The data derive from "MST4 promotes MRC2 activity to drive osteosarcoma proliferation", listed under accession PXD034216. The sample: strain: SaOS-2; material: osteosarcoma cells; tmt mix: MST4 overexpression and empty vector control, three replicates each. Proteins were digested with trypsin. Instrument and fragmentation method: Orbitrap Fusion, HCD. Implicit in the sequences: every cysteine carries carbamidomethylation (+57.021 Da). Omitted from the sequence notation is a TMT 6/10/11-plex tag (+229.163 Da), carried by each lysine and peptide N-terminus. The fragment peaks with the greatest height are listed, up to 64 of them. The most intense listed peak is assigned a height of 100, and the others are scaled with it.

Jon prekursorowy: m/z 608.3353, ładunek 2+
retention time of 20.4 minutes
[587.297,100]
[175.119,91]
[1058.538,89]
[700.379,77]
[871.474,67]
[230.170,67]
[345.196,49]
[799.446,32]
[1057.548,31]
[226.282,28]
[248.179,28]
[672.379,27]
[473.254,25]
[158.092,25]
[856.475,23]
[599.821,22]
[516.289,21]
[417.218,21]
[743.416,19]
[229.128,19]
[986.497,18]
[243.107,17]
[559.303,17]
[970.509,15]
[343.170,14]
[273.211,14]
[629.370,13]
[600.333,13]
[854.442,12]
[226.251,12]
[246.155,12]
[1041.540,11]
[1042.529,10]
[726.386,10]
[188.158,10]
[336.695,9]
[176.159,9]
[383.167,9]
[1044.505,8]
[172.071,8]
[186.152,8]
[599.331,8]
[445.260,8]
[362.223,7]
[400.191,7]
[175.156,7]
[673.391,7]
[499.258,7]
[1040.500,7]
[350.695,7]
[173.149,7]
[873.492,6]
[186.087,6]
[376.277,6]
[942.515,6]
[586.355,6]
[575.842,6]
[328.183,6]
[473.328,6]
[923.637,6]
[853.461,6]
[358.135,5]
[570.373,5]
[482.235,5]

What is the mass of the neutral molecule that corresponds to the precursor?
1214.656 Da, the result of (m/z minus 1.00728) times 2.

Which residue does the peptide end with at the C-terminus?
Arginine, i.e. R.

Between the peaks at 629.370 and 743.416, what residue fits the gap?
Subtraction gives 114.046, which matches the residue mass of asparagine (N) (114.043).

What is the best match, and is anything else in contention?
DQNIVGNAR
Confidence in the match: 0.99

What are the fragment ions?
- 158.092: y1-NH3
- 172.071: int(GN)
- 175.119: y1
- 186.087: int(NA)
- 229.128: y2-NH3
- 230.170: tag ion
- 243.107: int(QN)
- 246.155: y2
- 343.170: y3-NH3
- 345.196: b1
- 400.191: y4-NH3
- 417.218: y4
- 445.260: a2
- 473.254: b2
- 499.258: y5-NH3
- 516.289: y5
- 559.303: a3
- 587.297: b3
- 599.331: parent-H2O²⁺
- 599.821: parent-NH3²⁺
- 629.370: y6
- 700.379: b4
- 726.386: y7-NH3
- 743.416: y7
- 799.446: b5
- 854.442: y8-NH3
- 856.475: b6
- 871.474: y8
- 942.515: a7
- 970.509: b7
- 1041.540: b8

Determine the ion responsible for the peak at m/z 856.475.
The identity of the m/z 856.475 peak is b6: the first 6 residues (DQNIVG), charge 1+.